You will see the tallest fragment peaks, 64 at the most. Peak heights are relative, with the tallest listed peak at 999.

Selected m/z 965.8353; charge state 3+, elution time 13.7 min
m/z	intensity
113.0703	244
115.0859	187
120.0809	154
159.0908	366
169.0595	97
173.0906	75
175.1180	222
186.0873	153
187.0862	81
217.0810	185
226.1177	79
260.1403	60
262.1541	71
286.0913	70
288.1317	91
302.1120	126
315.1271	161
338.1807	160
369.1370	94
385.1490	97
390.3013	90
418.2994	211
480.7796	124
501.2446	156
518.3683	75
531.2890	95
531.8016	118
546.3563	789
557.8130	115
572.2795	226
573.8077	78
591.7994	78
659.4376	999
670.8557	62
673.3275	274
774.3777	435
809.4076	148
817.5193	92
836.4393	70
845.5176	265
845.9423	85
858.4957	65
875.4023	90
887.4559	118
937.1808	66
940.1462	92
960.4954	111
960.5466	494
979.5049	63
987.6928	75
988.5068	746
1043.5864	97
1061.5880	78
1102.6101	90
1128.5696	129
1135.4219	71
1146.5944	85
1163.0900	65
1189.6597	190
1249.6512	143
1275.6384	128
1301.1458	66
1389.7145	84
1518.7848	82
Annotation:
  175.1180 y1+ +R
  338.1807 y2+ +Y
  501.2446 y3+ +Y
  1146.5944 y9+
  573.8077 y9++
  418.2994 b1+ +[+304.2071]-L
  546.3563 b2+ +Q
  659.4376 b3+ +I
  845.5176 b4+ +W
  960.5466 b5+ +D
  1061.5880 b6+ +T
  1189.6597 b8+ +AG
  1128.5696 y9-H2O+
  1275.6384 y10-H2O+
  1043.5864 b6-H2O+
  1102.6101 b16-NH3++
  390.3013 a1+
  518.3683 a2+
  817.5193 a4+
  173.0906 internal-TA
  186.0873 internal-GQ
  217.0810 internal-DT
  302.1120 internal-WD
  315.1271 internal-GQE
  120.0809 imm(F)
  159.0908 imm(W)
Best candidate: [+304.2071]-LQIWDTAGQERFRTITSSYYR - confident
Molecular formula: C124[13C]7H200N34[15N]2O38
Calculated mass: 2894.5000 Da
Matched intensity: 53%
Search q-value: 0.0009

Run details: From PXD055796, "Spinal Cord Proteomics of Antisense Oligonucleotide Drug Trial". Taxon: Homo sapiens. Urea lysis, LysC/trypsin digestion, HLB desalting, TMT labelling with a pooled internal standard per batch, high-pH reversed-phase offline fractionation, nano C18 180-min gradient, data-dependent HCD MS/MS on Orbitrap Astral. Conditions of this sample: run type: fraction series; material: spinal cord tissue; extract: high-pH reversed-phase peptide fraction; fraction: 05. Peptides were generated by digestion with trypsin. Fragmentation was carried out by HCD, with Orbitrap Astral as the instrument.